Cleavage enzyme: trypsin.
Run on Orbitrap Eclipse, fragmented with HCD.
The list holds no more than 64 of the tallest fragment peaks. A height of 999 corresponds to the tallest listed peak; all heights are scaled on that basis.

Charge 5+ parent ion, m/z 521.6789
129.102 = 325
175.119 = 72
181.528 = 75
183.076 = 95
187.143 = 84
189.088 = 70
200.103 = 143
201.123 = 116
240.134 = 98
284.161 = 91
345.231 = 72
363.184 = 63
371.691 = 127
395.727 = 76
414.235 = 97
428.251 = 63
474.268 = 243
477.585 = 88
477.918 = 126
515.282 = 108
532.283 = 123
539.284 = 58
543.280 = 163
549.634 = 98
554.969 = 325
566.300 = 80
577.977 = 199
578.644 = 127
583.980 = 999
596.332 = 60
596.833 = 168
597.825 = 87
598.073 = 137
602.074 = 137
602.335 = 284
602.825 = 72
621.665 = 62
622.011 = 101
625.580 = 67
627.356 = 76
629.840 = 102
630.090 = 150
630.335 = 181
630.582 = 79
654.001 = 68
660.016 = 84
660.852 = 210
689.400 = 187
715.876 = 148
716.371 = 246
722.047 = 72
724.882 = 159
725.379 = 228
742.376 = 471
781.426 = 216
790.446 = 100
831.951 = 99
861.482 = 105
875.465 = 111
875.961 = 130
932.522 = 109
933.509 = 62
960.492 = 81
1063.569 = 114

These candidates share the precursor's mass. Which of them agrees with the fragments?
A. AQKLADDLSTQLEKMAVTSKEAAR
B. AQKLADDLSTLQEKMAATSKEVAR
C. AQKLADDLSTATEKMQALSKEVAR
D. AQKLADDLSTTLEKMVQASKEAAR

Answer: B
Number of matched b and y ions: 19 for A, 24 for B, 16 for C and 13 for D.

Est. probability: 99%
Interpreted peaks: y1+ 175.12 | y3+ 345.23 | y4+ 474.27 | y6+ 689.40 | y7+ 790.45 | y7++ 395.73 | y8+ 861.48 | y9+ 932.52 | y10+ 1063.57 | y10++ 532.28 | y11++ 596.33 | y12++ 660.85 | y13++ 724.88 | y14++ 781.43 | y15++ 831.95 | y15+++ 554.97 | y16++ 875.47 | y16+++ 583.98 | y18+++ 660.02 | y20+++ 722.05 | b2+ 200.10 | b6+ 627.36 | b7+ 742.38 | b7++ 371.69 | y13-H2O++ 715.88 | y13-NH3++ 716.37 | b2-NH3+ 183.08 | b7-NH3++ 363.18 | internal-ST 189.09 | internal-LS 201.12 | internal-KLAD 428.25 | y13++ isotope 725.38 | y16++ isotope 875.96